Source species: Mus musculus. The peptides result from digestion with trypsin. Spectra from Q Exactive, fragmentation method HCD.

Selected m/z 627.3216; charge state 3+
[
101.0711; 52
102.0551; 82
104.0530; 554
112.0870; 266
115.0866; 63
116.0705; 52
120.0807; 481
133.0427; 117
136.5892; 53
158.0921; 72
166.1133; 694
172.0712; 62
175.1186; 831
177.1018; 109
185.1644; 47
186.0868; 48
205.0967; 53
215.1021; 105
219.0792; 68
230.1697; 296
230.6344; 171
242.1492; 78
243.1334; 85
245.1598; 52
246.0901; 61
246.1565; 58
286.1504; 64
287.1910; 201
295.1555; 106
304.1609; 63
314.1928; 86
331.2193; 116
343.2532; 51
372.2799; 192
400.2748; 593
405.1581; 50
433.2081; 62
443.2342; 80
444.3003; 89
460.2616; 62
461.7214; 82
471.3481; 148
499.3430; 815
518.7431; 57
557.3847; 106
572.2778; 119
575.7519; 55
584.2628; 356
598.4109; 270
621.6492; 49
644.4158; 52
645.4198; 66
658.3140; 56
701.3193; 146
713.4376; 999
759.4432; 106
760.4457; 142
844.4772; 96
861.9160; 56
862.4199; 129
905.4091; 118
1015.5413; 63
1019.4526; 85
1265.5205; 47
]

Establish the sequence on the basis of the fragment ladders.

The neutral mass of the precursor (m/z 627.3216, 3+) is 1878.943 Da.

y fragments, read from the C-terminus, starting with one water and one proton (19.018):
y1 175.1186: +156.1008 = R
y2 331.2193: +156.1007 = R
y3 460.2616: +129.0423 = E
Remaining mass between the last y ion and MH+: 1419.69 = residues left unassigned

b series, N-terminal end first, starting from the mass of a proton (1.007):
b1 287.1910: +286.1837 = G with the terminal +229.16
b2 400.2748: +113.0838 = L/I
b3 499.3430: +99.0682 = V
b4 598.4109: +99.0679 = V
b5 713.4376: +115.0267 = D
b6 844.4772: +131.0396 = M
b8 1015.5413: +171.0641 = a gap consistent with G + N

From b 1015.5413, y 460.2616 and the neutral mass: 405.15 = residues left unassigned

Partial sequence: (tmt)-GLVVDM<gap 171.0641><gap 405.15>ERR. L stands for leucine or isoleucine, which have the same mass.

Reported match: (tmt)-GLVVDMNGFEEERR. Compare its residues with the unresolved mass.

Gap 171.0641 -> NG (171.064)
Gap 405.15 -> FEE (405.154)
The peptide's calculated mass is 1878.946 Da.

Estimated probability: 0.99
Peaks accounted for: immonium E = 102.0551, immonium M = 104.0530, immonium R-NH3 = 112.0870, immonium F = 120.0807, y1-NH3 = 158.0921, y2++ = 166.1133, internal-NG = 172.0712, y1 = 175.1186, internal-GF-CO = 177.1018, internal-GF = 205.0967, internal-VD = 215.1021, whole tag = 230.1697, y3++ = 230.6344, internal-MN = 246.0901, y4-H2O++ = 286.1504, b1 = 287.1910, y4++ = 295.1555, y2-NH3 = 314.1928, y2 = 331.2193, a2 = 372.2799, b2 = 400.2748, y6++ = 433.2081, y3-NH3 = 443.2342, y3 = 460.2616, y7++ = 461.7214, a3 = 471.3481, b3 = 499.3430, y8++ = 518.7431, y4-NH3 = 572.2778, y9-NH3++ = 575.7519, y9++ = 584.2628, b4 = 598.4109, precursor-NH3+++ = 621.6492, y5-NH3 = 701.3193, b5 = 713.4376, b6 = 844.4772, y7-NH3 = 905.4091, b8 = 1015.5413, y8-NH3 = 1019.4526, y10-NH3 = 1265.5205